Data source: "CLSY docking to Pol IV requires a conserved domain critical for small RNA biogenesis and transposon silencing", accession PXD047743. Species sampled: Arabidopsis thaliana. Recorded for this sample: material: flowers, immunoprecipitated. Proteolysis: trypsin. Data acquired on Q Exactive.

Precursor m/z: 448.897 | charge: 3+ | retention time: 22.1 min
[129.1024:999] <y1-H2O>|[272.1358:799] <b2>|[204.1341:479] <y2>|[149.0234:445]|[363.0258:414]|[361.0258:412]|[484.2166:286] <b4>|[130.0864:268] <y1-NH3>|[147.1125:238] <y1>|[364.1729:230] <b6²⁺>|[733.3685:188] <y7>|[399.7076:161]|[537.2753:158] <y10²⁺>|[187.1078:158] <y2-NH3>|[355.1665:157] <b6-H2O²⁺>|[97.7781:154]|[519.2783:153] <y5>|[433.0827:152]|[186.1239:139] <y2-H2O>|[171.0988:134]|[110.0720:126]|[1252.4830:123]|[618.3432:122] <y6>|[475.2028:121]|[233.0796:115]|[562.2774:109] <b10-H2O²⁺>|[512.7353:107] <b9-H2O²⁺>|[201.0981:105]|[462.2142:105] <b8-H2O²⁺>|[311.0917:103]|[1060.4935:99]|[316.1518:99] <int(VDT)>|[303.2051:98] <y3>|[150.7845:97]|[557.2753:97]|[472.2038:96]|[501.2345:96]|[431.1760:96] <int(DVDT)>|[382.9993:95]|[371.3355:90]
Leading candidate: RDPDKDVDTVGK, near certain, 99%
Explained intensity: 61%
Bonds covered: 8 of 11
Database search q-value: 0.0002
From protein: Arabinosyltransferase RRA3 (RRA3, Q9LN62)
Position in protein: 209-220
Taxon: Arabidopsis thaliana